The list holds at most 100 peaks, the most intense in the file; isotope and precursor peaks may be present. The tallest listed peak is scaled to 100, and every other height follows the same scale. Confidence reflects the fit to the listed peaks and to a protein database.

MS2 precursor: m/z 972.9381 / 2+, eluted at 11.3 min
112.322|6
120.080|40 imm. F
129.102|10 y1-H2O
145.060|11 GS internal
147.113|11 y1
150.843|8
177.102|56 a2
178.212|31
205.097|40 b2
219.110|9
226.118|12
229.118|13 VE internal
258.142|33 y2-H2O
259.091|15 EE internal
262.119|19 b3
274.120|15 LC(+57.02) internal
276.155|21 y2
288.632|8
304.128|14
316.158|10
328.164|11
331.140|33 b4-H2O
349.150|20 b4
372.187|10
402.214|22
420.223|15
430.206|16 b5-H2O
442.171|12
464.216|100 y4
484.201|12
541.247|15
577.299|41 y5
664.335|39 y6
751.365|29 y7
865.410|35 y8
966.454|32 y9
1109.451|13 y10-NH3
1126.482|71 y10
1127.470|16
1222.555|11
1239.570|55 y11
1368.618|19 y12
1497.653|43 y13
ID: GFGSVEELC(+57.02)TNSSLGMEK, probability 99%
Modifications: carbamidomethylation on C9
Formula: C80H129N21O31S2
Precursor mass error: +0.6 ppm
Explained intensity: 79%
Bonds covered: 15 of 17
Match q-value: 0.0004
Observed mass: 1943.862 Da

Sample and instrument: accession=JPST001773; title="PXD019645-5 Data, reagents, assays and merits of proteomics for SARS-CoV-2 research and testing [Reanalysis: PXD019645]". The enzyme used for digestion was trypsin. Spectrometer: Orbitrap Fusion Lumos.